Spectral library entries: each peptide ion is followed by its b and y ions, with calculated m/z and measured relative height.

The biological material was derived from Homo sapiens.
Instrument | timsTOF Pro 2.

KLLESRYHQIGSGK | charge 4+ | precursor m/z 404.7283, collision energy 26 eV
```text
889.453 0.44 [y8]
687.860 0.64 [y12++]
631.318 1.00 [y11++]
589.330 0.43 [y6]
578.317 0.87 [b9++]
566.797 0.68 [y10++]
514.288 0.72 [b8++]
461.272 0.43 [y5]
364.227 0.80 [b6++]
348.188 0.77 [y4]
291.166 0.74 [y3]
```

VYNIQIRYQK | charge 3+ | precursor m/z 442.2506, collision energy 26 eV
```text
1062.605 0.36 [y8]
948.562 0.14 [y7]
835.478 0.48 [y6]
731.409 0.32 [b6]
707.420 0.80 [y5]
613.338 1.00 [y9++]
531.806 0.05 [y8++]
525.790 0.72 [b8++]
474.785 0.64 [y7++]
377.182 0.32 [b3]
```

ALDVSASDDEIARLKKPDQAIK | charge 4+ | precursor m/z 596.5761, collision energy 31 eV
```text
1156.626 0.12 [y21++]
1100.084 0.37 [y20++]
993.037 0.70 [y18++]
949.521 0.36 [y17++]
927.562 0.24 [y8]
914.002 0.87 [y16++]
905.489 0.43 [b17++]
870.486 0.55 [y15++]
812.973 0.50 [y14++]
799.467 0.19 [y7]
755.459 0.67 [y13++]
728.868 0.56 [b14++]
690.938 0.55 [y12++]
672.326 0.16 [b13++]
671.372 0.68 [y6]
644.325 0.49 [b7]
634.396 0.51 [y11++]
574.320 0.36 [y5]
486.256 0.36 [b5]
464.285 0.33 [y8++]
459.293 0.67 [y4]
399.224 0.50 [b4]
331.234 0.56 [y3]
300.155 1.00 [b3]
```

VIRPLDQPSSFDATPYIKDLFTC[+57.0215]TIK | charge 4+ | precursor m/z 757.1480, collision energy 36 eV
```text
1125.597 0.33 [y9]
1102.551 0.52 [y19++]
1093.600 0.46 [b10]
1054.024 0.47 [y18++]
1010.508 0.56 [y17++]
1006.568 0.57 [b9]
966.992 0.70 [y16++]
893.458 0.78 [y15++]
822.483 0.50 [b7]
769.391 0.70 [y6]
764.394 0.63 [b14++]
749.902 1.00 [y12++]
694.425 0.80 [b6]
622.323 0.86 [y5]
579.398 0.30 [b5]
499.255 0.36 [y8++]
460.272 0.79 [b8++]
369.261 0.65 [b3]
```

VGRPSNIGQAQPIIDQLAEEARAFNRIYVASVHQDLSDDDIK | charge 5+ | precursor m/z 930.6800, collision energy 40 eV
```text
1338.696 0.18 [b25++]
1231.625 0.24 [y21++]
1185.538 0.13 [y10]
1118.056 0.26 [y19++]
1108.586 0.28 [b11]
1044.521 0.13 [y18++]
980.527 0.34 [b10]
930.010 0.32 [b18++]
920.421 0.35 [y8]
909.490 0.38 [b9]
805.394 0.41 [y7]
781.432 0.22 [b8]
724.410 0.32 [b7]
692.310 0.31 [y6]
659.865 0.38 [b13++]
611.326 0.28 [b6]
605.278 0.22 [y5]
603.323 0.31 [b12++]
593.273 0.33 [y10++]
554.797 1.00 [b11++]
524.743 0.41 [y9++]
497.283 0.25 [b5]
490.767 0.37 [b10++]
490.251 0.26 [y4]
455.249 0.54 [b9++]
391.219 0.30 [b8++]
375.224 0.29 [y3]
260.197 0.31 [y2]
```

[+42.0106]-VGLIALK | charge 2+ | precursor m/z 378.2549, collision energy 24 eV
```text
614.424 0.62 [y6]
557.402 1.00 [y5]
496.313 0.50 [b5]
444.318 0.62 [y4]
425.276 0.40 [b4]
331.234 0.96 [y3]
312.192 0.60 [b3]
260.197 0.44 [y2]
199.108 0.95 [b2]
```

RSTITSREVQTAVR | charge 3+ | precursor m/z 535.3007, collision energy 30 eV
```text
1030.564 0.40 [b9]
802.453 0.53 [b7]
802.442 0.19 [y7]
724.397 0.90 [y13++]
715.392 1.00 [b13++]
680.881 0.63 [y12++]
673.399 0.66 [y6]
665.857 0.10 [b12++]
579.815 0.46 [b10++]
574.331 0.51 [y5]
515.786 0.57 [b9++]
446.272 0.52 [y4]
401.730 0.75 [b7++]
244.140 0.52 [b2]
```

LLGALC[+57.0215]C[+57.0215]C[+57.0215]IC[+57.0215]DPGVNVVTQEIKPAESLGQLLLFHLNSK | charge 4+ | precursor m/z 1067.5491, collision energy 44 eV
```text
1592.269 0.57 [b29++]
1589.694 0.23 [b14]
1490.626 0.19 [b13]
1466.319 0.53 [y27++]
1339.747 0.80 [y24++]
1221.525 0.37 [b10]
1183.658 1.00 [y21++]
1084.651 0.54 [y9]
1069.104 0.23 [y19++]
1061.494 0.34 [b9]
1004.583 0.57 [y18++]
971.567 0.35 [y8]
858.483 0.40 [y7]
788.379 0.66 [b7]
745.399 0.43 [y6]
635.369 0.73 [y11++]
628.349 0.26 [b6]
542.829 0.85 [y9++]
468.318 0.13 [b5]
461.272 0.17 [y4]
355.234 0.23 [b4]
```

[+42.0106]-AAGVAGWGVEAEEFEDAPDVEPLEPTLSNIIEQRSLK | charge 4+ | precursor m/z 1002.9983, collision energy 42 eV
```text
1545.686 0.28 [b15]
1535.267 0.25 [y27++]
1435.227 0.22 [y25++]
1370.706 0.45 [y24++]
1297.171 0.61 [y23++]
1232.650 0.55 [y22++]
1175.137 0.66 [y21++]
1139.618 0.84 [y20++]
1100.642 0.29 [y9]
1091.092 0.46 [y19++]
1033.578 0.21 [y18++]
1011.489 0.41 [b11]
986.599 0.33 [y8]
984.044 0.38 [y17++]
940.452 0.29 [b10]
919.523 0.62 [y16++]
873.515 0.43 [y7]
811.410 0.36 [b9]
760.431 0.44 [y6]
749.933 0.65 [y13++]
712.341 0.62 [b8]
701.407 0.38 [y12++]
655.320 0.65 [b7]
594.341 0.49 [y10++]
503.330 0.33 [y4]
469.241 0.63 [b6]
412.219 0.86 [b5]
341.182 1.00 [b4]
242.114 0.59 [b3]
```

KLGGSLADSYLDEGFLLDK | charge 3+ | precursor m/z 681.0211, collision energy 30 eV
```text
1406.680 0.19 [b14]
1299.647 0.16 [y11]
1220.616 0.30 [b12]
1212.615 0.20 [y10]
1105.589 0.31 [b11]
1049.551 0.33 [y9]
992.505 0.60 [b10]
936.467 1.00 [y8]
900.439 0.11 [y17++]
833.920 0.27 [b16++]
829.441 0.28 [b9]
821.440 0.24 [y7]
777.378 0.37 [b15++]
742.409 0.33 [b8]
703.844 0.36 [b14++]
692.398 0.66 [y6]
675.333 0.33 [b13++]
635.376 0.17 [y5]
627.382 0.28 [b7]
610.812 0.49 [b12++]
556.345 0.27 [b6]
553.298 0.37 [b11++]
525.279 0.03 [y9++]
496.756 0.23 [b10++]
488.308 0.36 [y4]
468.737 0.25 [y8++]
443.261 0.38 [b5]
415.224 0.21 [b9++]
375.224 0.25 [y3]
262.140 0.21 [y2]
```

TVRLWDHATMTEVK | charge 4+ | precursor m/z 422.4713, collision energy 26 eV
```text
779.397 0.37 [y7]
771.415 0.69 [b6]
708.360 0.96 [y6]
540.783 0.07 [b9++]
490.259 0.62 [b8++]
476.271 0.62 [y4]
454.741 0.82 [b7++]
390.202 0.88 [y7++]
375.224 1.00 [y3]
```

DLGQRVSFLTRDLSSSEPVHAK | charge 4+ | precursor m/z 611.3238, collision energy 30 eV
```text
946.479 0.29 [b17++]
903.468 0.46 [b8]
887.460 0.49 [y16++]
881.958 0.46 [b16++]
838.442 0.44 [b15++]
794.926 0.48 [b14++]
770.410 0.38 [y14++]
767.405 0.49 [y7]
756.400 0.36 [b7]
751.410 0.43 [b13++]
713.868 0.60 [y13++]
694.868 0.54 [b12++]
680.373 0.29 [y6]
669.368 0.06 [b6]
663.344 0.34 [y12++]
637.354 0.63 [b11++]
551.330 1.00 [y5]
508.780 0.75 [b9++]
427.722 0.51 [y8++]
384.206 0.67 [y7++]
355.209 0.34 [y3]
286.140 0.32 [b3]
276.169 0.81 [y5++]
218.150 0.56 [y2]
```

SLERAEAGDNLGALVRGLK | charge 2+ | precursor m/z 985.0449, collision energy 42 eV
```text
1412.786 0.38 [y14]
1283.743 0.71 [y13]
1212.706 0.56 [y12]
1043.475 0.89 [b10]
1040.657 1.00 [y10]
929.432 0.98 [b9]
```

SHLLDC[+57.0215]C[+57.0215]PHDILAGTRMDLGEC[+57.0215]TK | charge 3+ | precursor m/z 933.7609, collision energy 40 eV
```text
1288.092 0.11 [y22++]
1231.550 0.90 [y21++]
1175.008 0.76 [y20++]
1117.495 0.82 [y19++]
1037.479 0.82 [y18++]
782.895 1.00 [y14++]
594.255 0.65 [y5]
566.293 0.66 [b5]
225.098 0.91 [b2]
```